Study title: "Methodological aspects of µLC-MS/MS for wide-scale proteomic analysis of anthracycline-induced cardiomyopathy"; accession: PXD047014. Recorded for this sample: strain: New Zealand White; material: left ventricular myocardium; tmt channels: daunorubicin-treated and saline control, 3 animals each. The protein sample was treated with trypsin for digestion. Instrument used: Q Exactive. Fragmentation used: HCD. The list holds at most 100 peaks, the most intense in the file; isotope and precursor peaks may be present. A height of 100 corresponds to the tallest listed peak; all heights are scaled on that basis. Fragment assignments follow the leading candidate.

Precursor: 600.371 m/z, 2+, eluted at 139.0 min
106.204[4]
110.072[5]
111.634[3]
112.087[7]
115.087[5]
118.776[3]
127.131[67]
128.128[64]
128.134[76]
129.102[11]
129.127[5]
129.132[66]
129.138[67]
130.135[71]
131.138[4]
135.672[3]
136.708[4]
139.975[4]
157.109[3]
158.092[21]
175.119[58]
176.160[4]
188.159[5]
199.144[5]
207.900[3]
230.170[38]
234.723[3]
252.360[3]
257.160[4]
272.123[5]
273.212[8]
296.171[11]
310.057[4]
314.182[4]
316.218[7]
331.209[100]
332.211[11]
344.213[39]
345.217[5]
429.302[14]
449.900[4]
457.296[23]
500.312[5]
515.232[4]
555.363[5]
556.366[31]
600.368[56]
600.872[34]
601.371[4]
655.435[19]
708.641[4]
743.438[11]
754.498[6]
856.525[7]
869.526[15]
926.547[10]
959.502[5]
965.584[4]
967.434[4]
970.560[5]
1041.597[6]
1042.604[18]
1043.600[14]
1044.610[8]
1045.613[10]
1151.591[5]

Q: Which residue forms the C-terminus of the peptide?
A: It is arginine (R).

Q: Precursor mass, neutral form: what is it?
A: M = (m/z − 1.00728) × 2 = 1198.727 Da.

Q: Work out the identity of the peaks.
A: 175.119 (y1 +R) | 331.209 (y3 +GV) | 743.438 (y7) | 856.525 (y8 +I) | 344.213 (b1 +[TMT6plex]-N) | 457.296 (b2 +I) | 556.366 (b3 +V) | 655.435 (b4 +V) | 754.498 (b5 +V) | 869.526 (b6 +D) | 926.547 (b7 +G) | 157.109 (y1-H2O) | 158.092 (y1-NH3) | 257.160 (y2-NH3) | 314.182 (y3-NH3) | 316.218 (a1) | 429.302 (a2) | 600.368 (parent 2+) | 199.144 (internal-VV) | 272.123 (internal-VDG) | 112.087 (imm. R-NH3) | 230.170 (whole tag) | 127.131 (tag reporter) | 128.128 (tag reporter) | 128.134 (tag reporter) | 129.127 (tag reporter) | 129.132 (tag reporter) | 129.138 (tag reporter) | 130.135 (tag reporter) | 131.138 (tag reporter) | 332.211 (y3 M+1) | 345.217 (b1 M+1) | 600.872 (parent 2+ M+1) | 601.371 (parent 2+ M+2)

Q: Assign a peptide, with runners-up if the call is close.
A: [TMT6plex]-NIVVVDGVR 0.99

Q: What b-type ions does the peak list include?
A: b1, b2, b3, b4, b5, b6 and b7.

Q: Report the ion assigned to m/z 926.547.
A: It is b7 at m/z 926.547: the first 7 residues (NIVVVDG), charge 1+.

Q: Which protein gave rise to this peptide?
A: Trifunctional enzyme subunit beta, mitochondrial (LOC100347496, G1SCE7), residues 54 to 62 (not unique: other genes encoding it, 1).

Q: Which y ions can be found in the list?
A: y1, y3, y7 and y8.